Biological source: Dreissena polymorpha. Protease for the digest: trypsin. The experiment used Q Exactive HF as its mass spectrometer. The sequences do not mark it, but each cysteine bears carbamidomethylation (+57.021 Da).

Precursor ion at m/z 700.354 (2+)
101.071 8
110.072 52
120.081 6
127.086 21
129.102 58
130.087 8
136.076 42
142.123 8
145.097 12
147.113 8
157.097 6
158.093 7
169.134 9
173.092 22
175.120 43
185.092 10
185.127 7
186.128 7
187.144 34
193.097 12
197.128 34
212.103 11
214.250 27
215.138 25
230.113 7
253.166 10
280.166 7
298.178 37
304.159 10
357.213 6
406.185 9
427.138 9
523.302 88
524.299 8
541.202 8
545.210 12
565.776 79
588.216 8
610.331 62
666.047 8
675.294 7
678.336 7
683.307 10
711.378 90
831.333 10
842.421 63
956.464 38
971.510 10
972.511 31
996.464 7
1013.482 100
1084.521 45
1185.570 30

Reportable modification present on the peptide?
The answer is no.

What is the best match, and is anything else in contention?
LTTAGNMTSPPGPR
Estimated confidence: 99%

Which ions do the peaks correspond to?
m/z 145.097: int. TA-CO
m/z 157.097: int. SP-CO
m/z 158.093: y1-NH3
m/z 173.092: int. TA
m/z 175.120: y1
m/z 185.092: int. SP
m/z 187.144: a2
m/z 197.128: b2-H2O
m/z 212.103: int. TAG-H2O
m/z 215.138: b2
m/z 230.113: int. TAG
m/z 298.178: b3-H2O
m/z 523.302: y5
m/z 610.331: y6
m/z 711.378: y7
m/z 842.421: y8
m/z 956.464: y9
m/z 996.464: y10-NH3
m/z 1013.482: y10
m/z 1084.521: y11
m/z 1185.570: y12

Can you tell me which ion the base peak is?
For m/z 1013.482, the assignment is y10: the last 10 residues (GNMTSPPGPR), charge 1+.